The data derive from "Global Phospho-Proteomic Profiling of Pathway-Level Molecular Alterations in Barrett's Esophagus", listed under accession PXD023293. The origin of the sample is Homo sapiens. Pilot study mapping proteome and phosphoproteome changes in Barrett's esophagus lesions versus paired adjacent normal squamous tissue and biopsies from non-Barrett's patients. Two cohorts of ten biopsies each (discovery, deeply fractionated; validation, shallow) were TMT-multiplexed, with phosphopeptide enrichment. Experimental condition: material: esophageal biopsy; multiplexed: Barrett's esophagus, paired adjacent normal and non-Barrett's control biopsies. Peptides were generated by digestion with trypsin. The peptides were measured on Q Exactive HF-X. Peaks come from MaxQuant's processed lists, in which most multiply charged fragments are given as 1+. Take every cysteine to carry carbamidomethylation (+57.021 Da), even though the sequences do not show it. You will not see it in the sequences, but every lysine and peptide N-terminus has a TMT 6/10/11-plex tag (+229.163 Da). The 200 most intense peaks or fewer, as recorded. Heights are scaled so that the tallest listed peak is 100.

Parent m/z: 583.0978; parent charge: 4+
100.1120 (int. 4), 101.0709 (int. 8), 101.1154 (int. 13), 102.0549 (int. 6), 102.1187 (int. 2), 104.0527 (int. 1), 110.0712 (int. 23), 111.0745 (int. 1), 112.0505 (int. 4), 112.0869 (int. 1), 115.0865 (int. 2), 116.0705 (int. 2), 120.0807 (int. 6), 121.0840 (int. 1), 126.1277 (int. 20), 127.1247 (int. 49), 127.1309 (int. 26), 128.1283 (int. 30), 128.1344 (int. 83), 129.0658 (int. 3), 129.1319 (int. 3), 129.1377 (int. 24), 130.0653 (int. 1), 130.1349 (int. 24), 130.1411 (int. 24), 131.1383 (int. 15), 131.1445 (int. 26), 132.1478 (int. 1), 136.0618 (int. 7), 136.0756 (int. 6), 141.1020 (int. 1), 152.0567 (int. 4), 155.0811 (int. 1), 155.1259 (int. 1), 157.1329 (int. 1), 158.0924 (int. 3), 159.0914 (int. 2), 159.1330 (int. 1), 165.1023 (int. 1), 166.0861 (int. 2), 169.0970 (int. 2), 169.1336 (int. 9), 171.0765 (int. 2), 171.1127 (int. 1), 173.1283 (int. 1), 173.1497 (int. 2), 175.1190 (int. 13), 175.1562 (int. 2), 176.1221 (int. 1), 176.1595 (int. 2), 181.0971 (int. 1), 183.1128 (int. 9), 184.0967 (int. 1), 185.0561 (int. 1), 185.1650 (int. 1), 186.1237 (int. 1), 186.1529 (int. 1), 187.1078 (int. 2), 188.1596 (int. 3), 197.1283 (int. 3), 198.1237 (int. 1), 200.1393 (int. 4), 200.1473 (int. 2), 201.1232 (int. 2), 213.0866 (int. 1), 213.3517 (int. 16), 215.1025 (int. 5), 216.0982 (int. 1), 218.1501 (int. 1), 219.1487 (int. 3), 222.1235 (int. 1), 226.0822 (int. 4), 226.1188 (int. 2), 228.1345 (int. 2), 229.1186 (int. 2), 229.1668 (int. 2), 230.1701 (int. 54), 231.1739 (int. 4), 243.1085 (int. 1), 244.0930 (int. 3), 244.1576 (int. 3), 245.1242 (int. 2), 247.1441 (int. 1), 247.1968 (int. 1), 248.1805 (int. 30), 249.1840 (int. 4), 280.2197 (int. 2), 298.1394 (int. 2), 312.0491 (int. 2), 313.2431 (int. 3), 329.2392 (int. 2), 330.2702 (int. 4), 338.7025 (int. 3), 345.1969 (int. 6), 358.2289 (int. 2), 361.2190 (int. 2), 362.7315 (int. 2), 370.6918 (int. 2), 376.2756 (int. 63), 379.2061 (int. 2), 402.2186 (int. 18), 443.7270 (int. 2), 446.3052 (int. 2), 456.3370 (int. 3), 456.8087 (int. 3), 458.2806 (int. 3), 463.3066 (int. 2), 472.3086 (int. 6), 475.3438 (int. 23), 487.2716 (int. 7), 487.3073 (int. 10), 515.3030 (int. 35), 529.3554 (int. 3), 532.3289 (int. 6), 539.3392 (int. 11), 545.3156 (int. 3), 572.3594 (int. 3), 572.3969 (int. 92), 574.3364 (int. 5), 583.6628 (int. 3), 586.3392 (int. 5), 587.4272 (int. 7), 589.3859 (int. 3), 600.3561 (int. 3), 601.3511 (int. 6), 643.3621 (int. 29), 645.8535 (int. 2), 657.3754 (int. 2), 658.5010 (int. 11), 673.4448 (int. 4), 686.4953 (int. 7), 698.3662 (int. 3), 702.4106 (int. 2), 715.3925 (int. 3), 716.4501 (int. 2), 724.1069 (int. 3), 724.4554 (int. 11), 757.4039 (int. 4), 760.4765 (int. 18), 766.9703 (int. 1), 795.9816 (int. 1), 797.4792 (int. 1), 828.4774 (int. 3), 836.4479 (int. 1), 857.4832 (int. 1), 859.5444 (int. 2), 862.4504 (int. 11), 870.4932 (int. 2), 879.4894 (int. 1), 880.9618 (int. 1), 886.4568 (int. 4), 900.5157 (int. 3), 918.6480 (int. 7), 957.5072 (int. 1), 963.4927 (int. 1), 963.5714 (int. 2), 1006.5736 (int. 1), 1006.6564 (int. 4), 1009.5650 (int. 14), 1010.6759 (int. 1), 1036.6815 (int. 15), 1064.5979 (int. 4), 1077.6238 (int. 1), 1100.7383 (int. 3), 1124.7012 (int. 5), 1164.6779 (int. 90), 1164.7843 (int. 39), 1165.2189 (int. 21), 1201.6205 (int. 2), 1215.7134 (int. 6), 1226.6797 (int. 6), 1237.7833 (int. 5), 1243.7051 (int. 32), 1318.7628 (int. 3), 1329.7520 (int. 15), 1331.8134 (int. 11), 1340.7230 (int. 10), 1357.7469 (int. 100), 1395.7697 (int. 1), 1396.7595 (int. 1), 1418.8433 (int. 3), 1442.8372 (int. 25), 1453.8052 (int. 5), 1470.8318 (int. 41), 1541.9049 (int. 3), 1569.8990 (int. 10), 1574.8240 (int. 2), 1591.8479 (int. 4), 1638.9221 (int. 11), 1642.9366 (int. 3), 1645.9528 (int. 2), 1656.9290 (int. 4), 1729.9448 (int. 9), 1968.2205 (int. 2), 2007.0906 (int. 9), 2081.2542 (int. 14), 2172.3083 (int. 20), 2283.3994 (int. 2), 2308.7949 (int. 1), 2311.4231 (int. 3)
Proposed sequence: DGLQNEKNIVSTPVK
Confidence: firm
Alternatives: none
Mods: only the fixed ones | Mass error: -0.0 ppm | Bond coverage: 13 of 14 | Protein's organism: Homo sapiens | Measured neutral mass: 2328.362 Da
Ions assigned: 101.07 [imm(Q)], 102.05 [imm(E)], 126.13 [reporter], 127.12 [reporter], 127.13 [reporter], 128.13 [reporter], 128.13 [reporter], 129.13 [reporter], 129.14 [reporter], 130.13 [reporter], 130.14 [reporter], 131.14 [reporter], 131.14 [reporter], 132.15 [reporter 13C], 169.10 [int. VS-H2O], 169.13 [int. PV-CO], 171.11 [int. GL], 187.11 [int. VS], 197.13 [int. PV], 200.14 [int. NI-CO], 216.10 [int. NE-CO], 226.08 [int. NE-H2O], 228.13 [int. NI], 230.17 [whole tag], 231.17 [whole tag 13C], 243.11 [int. QN], 244.09 [int. NE], 345.20 [b(1)], 376.28 [y(1)], 402.22 [b(2)], 472.31 [int. KN], 475.34 [y(2)], 487.31 [a(3)], 515.30 [b(3)], 572.40 [y(3)], 601.35 [int. NEK], 643.36 [b(4)], 673.44 [y(4)], 715.39 [int. NEKN], 757.40 [b(5)], 760.48 [y(5)], 859.54 [y(6)], 870.49 [b(12)-H2O++], 879.49 [b(12)++], 1215.71 [a(7)], 1226.68 [b(7)-NH3], 1243.71 [b(7)], 1329.75 [a(8)], 1340.72 [b(8)-NH3], 1357.75 [b(8)], 1442.84 [a(9)], 1453.81 [b(9)-NH3], 1470.83 [b(9)], 1541.90 [a(10)], 1569.90 [b(10)], 1638.92 [b(11)-H2O], 1656.93 [b(11)]